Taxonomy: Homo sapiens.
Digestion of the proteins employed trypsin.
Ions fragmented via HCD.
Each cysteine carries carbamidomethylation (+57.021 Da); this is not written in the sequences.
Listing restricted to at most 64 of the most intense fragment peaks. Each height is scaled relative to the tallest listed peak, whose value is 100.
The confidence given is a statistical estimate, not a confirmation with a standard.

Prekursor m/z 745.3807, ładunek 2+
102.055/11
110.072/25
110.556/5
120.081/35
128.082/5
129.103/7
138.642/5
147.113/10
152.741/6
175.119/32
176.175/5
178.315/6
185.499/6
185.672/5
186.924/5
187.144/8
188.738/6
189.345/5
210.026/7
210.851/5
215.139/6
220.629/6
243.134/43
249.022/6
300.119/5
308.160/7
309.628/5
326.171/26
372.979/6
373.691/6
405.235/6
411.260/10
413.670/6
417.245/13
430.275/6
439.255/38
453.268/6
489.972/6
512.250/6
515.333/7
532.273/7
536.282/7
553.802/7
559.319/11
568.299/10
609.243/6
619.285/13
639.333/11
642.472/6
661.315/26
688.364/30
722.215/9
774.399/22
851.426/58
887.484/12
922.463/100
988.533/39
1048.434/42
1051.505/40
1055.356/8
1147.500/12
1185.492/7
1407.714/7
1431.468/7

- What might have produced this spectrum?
  (pyro)-QTILEAYEEAALR (99%)

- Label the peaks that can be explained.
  {"102.06": "immonium E", "175.12": "y1", "187.14": "TI-CO internal", "215.14": "TI internal", "243.13": "LE internal", "308.16": "b3-H2O", "326.17": "b3", "411.26": "a4", "430.28": "y4", "439.26": "b4", "559.32": "y5", "568.30": "b5", "639.33": "b6", "688.36": "y6", "851.43": "y7", "922.46": "y8", "1051.51": "y9"}

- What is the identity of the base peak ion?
  m/z 922.463 represents y8, namely the last 8 residues (AYEEAALR), charge 1+.

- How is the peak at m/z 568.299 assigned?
  At m/z 568.299: b5, corresponding to the first 5 residues (QTILE), charge 1+.

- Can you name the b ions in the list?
  b3, b4, b5 and b6.

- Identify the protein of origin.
  Zinc finger translocation-associated protein (ZFTA, C9JLR9), residues 637 to 649.